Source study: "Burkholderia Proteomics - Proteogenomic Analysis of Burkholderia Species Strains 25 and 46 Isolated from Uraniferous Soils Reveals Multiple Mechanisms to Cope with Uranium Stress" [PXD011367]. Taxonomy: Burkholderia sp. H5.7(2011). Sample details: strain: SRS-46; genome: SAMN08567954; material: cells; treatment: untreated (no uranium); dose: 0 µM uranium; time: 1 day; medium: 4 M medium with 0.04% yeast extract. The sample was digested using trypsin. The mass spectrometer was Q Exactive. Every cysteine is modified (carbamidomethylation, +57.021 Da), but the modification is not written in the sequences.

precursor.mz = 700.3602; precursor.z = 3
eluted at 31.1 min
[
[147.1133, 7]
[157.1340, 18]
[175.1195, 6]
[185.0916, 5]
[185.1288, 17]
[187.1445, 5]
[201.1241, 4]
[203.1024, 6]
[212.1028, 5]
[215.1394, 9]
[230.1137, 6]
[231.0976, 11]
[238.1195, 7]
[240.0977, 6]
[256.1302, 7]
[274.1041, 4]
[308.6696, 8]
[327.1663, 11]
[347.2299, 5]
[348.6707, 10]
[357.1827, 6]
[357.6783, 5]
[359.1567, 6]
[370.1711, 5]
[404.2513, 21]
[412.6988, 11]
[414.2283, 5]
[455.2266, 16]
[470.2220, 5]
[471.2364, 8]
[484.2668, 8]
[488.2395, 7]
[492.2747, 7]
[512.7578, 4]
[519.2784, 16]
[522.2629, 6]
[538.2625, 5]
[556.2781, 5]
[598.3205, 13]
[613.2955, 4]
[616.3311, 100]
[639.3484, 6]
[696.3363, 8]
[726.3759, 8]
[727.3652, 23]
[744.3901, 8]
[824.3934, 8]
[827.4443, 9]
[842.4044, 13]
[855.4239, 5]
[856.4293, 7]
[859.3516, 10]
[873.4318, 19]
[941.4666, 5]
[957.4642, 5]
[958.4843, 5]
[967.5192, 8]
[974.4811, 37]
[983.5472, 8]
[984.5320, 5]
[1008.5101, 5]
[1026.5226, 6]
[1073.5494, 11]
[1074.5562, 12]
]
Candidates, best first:
1) LAPSAAQTGTQVTEQPDGSLK, confident, 99%
Molecular formula: C88H147N25O34
Monoisotopic mass: 2098.0542 Da
Mass error: +2.2 ppm
Backbone bonds with an ion: 11 of 20
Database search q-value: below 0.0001
Observed mass: 2098.059 Da
Residues whose order the peaks leave open: L1-A2, P3-Q7, T8-Q11, S19-L20
Explained peaks: 147.1133: y1 | 157.1340: a2 | 185.0916: int PS | 185.1288: b2 | 201.1241: int VT | 203.1024: int TE-28 | 212.1028: int QT-18 | 230.1137: int QT | 231.0976: int TE | 238.1195: int APS-18 | 256.1302: int APS | 308.6696: y6^2 | 327.1663: int APSA | 347.2299: y3 | 359.1567: int TEQ | 404.2513: y4 | 455.2266: int PSAAQ | 470.2220: int PDGSL | 519.2784: y5 | 556.2781: int PSAAQT | 598.3205: y6-18 | 616.3311: y6 | 639.3484: b7 | 726.3759: y7-18 | 727.3652: y7-17 | 744.3901: y7 | 855.4239: y8-18 | 873.4318: y8 | 974.4811: y9 | 1008.5101: b11-18 | 1026.5226: b11 | 1073.5494: y10 | 1074.5562: y10 13C